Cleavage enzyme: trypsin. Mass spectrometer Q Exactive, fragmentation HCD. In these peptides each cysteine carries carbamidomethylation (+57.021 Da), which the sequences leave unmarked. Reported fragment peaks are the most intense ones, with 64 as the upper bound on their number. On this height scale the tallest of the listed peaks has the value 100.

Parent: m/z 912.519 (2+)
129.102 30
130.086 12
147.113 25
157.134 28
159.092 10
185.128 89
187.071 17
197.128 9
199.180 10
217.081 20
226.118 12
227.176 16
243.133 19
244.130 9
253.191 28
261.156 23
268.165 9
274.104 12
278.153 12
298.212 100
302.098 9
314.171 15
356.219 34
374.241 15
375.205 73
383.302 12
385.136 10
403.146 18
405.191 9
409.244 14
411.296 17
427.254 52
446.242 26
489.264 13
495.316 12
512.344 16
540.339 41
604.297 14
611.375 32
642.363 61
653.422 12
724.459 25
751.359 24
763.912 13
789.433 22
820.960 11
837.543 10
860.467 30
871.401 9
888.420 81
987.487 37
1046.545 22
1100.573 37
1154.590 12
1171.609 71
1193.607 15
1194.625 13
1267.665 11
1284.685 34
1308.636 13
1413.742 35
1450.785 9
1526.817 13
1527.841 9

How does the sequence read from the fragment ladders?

Neutral mass 1823.023 Da (precursor m/z 912.519, 2+).

y series, C-terminal residue first, counted from water plus a proton (19.018):
y1 147.113: +128.095 = K
y2 261.156: +114.043 = N
y3 374.241: +113.085 = L/I
y4 489.264: +115.023 = D
y5 604.297: +115.033 = D
y6 751.359: +147.062 = F
y7 888.420: +137.061 = H
y8 987.487: +99.067 = V
y9 1100.573: +113.086 = L/I
y10 1171.609: +71.036 = A
y11 1284.685: +113.076 = L/I
y12 1413.742: +129.057 = E
y13 1526.817: +113.075 = L/I
MH+ minus the last y ion: 297.21 = an unresolved gap

The b ions, taken from the N-terminus, build up from a proton (1.007):
b2 185.128: +184.121 = maybe A + L/I; order not shown
b3 298.212: +113.084 = L/I
b4 411.296: +113.084 = L/I
b5 540.339: +129.043 = E
b6 653.422: +113.083 = L/I
b7 724.459: +71.037 = A
b8 837.543: +113.084 = L/I
b? 1450.785: +613.242 = an unresolved gap
From the last b ion to the whole peptide (MH+ - H2O): 355.24 = an unresolved gap

Combined: <gap 184.121>LLELALVHFDDLNK. These steps give only the mass of each gap. L = Leu or Ile.

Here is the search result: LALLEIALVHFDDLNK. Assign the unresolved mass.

LA weighs 184.121, for the gap of 184.121.
Total: 1823.019 Da calculated, 1823.023 Da from the precursor.

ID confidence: very strong, 99%
Labelled peaks:
- 147.113: y1
- 261.156: y2
- 374.241: y3
- 489.264: y4
- 604.297: y5
- 751.359: y6
- 888.420: y7
- 987.487: y8
- 1100.573: y9
- 1171.609: y10
- 1284.685: y11
- 1413.742: y12
- 1526.817: y13
- 763.912: y13++
- 185.128: b2
- 298.212: b3
- 411.296: b4
- 540.339: b5
- 653.422: b6
- 724.459: b7
- 837.543: b8
- 1450.785: b13
- 129.102: y1-H2O
- 130.086: y1-NH3
- 244.130: y2-NH3
- 871.401: y7-NH3
- 1154.590: y10-NH3
- 1267.665: y11-NH3
- 157.134: a2
- 383.302: a4
- 512.344: a5
- 199.180: int. LL-CO
- 227.176: int. LL
- 243.133: int. LE
- 314.171: int. EIA
- 356.219: int. LLE
- 427.254: int. ALLE
Looks chimeric with: TDGELDFWAFPVAPMK, charge 2, m/z 912.44; its peaks: b2 217.081, b3 274.104, y2 278.153, y3 375.205, b4 403.146, y4 446.242, y6 642.363, y7 789.433, y8 860.467, y9 1046.545, y11 1308.636